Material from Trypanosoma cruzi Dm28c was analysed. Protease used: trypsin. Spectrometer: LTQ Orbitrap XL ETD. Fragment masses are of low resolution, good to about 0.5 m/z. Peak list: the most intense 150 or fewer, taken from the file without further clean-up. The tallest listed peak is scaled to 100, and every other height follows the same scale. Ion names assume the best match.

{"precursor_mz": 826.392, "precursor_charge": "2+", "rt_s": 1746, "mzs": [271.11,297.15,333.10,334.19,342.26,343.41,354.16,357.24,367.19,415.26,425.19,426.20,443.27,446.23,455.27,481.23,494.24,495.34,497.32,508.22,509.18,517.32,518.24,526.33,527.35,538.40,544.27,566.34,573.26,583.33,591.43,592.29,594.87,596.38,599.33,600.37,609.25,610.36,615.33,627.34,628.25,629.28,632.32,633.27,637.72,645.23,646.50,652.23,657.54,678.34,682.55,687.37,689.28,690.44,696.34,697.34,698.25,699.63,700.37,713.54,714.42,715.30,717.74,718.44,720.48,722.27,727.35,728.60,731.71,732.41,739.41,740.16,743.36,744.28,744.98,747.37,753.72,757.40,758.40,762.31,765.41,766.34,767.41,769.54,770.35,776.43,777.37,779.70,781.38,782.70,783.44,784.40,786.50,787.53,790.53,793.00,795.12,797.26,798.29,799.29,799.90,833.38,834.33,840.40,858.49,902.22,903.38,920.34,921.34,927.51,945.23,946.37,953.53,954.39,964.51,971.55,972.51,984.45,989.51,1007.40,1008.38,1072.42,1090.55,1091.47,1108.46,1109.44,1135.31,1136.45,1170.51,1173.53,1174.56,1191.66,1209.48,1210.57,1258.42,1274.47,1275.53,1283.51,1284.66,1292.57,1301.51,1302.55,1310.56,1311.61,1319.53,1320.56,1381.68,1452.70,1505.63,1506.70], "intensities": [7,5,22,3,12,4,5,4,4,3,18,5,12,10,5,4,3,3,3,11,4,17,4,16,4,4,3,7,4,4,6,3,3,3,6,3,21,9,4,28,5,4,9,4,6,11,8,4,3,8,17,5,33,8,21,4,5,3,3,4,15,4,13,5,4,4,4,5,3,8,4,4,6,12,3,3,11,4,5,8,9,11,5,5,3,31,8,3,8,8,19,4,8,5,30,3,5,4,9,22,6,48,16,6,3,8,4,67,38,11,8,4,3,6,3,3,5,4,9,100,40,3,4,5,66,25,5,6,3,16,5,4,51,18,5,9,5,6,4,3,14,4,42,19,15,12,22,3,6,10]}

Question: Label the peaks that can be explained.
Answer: 333.10 y3 +GEK | 446.23 y4 +L | 517.32 y5 +A | 632.32 y6 +D | 689.28 y7 +G | 776.43 y8 +S | 833.38 y9 +G | 920.34 y10 +S | 1007.40 y11 +S | 1108.46 y12 +T | 1209.48 y13 +T | 1310.56 y14 +T | 1381.68 y15 +A | 1452.70 y16 +A | 798.29 y18++ +AA | 271.11 b4 | 342.26 b5 +A | 443.27 b6 +T | 544.27 b7 +T | 645.23 b8 +T | 732.41 b9 +S | 1319.53 b16 | 1090.55 y12-H2O | 1091.47 y12-NH3 | 1292.57 y14-H2O | 425.19 b6-H2O | 526.33 b7-H2O | 627.34 b8-H2O | 1301.51 b16-H2O | 415.26 a6 | 426.20 b6-H2O iso1 | 518.24 y5 iso1 | 527.35 b7-H2O iso1 | 633.27 y6 iso1 | 690.44 y7 iso1 | 777.37 y8 iso1 | 834.33 y9 iso1 | 921.34 y10 iso1 | 1008.38 y11 iso1 | 1109.44 y12 iso1 | 1210.57 y13 iso1 | 1302.55 b16-H2O iso1 | 1311.61 y14 iso1 | 1320.56 b16 iso1

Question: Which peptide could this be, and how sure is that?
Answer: GAAAATTTSSGSGDALGEK
P(correct): 99%

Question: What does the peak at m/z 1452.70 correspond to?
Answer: The annotation at m/z 1452.70 is y16, which stands for the last 16 residues (AATTTSSGSGDALGEK), charge 1+.